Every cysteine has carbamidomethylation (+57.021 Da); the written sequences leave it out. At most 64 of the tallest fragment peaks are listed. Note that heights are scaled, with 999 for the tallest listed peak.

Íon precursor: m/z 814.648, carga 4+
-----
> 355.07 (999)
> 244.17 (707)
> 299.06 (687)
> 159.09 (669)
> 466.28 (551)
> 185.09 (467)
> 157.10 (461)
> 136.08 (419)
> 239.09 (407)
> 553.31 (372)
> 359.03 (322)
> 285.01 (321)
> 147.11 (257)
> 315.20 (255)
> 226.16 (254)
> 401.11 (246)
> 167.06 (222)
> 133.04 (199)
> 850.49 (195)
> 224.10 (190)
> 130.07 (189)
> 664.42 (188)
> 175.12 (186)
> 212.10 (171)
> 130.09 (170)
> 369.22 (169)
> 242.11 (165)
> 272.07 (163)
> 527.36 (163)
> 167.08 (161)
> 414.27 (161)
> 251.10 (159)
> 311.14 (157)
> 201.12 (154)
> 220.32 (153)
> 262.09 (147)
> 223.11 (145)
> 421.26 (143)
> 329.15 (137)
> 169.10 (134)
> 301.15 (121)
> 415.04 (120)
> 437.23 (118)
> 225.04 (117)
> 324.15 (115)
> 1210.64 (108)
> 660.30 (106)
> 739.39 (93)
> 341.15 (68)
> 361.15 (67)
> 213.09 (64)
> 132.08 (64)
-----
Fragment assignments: y1 +K at 147.11; y2 +P at 244.17; y3 +A at 315.20; y4 +V at 414.27; y5 +I at 527.36; y6 +H at 664.42; y7 +W at 850.49; y10 +TCV at 1210.64; b2 +PS at 185.09; b3 +G at 242.11; b4 +S at 329.15; y1-NH3 at 130.09; y2-H2O at 226.16; b2-H2O at 167.08; b3-H2O at 224.10; b4-H2O at 311.14; b7-H2O at 660.30; a2 at 157.10; a4 at 301.15; internal PA at 169.10; internal VT at 201.12; internal PN at 212.10; internal PD at 213.09; internal TC at 262.09; internal WH at 324.15; internal VTC at 361.15; internal HIVA at 421.26; internal WHI at 437.23; C(cam) immonium at 133.04; Y immonium at 136.08; W immonium at 159.09
Potential peptides:
#1 PSGSFTTPNWPDRDYPAGVTCVWHIVAPK, 90%
Chemical formula: C149H215N39O42S | Share of listed intensity explained: 54% | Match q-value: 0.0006 | Organism: Equus caballus | Precursor neutral mass: 3254.563 Da

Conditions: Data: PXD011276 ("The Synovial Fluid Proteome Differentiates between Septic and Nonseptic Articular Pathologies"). Derived from Equus caballus. Synovial fluid treated with hyaluronidase, low-abundance proteins enriched with ProteoMiner beads, on-bead trypsin digestion with RapiGest; nano-LC C18 2 h gradient, Q Exactive HF positive DDA top12 HCD; Progenesis QI label-free quantification. Recorded for this sample: material: synovial fluid; health: osteochondrosis; extract: ProteoMiner low-abundance protein enrichment, on-bead tryptic digest. The protein sample was treated with trypsin for digestion.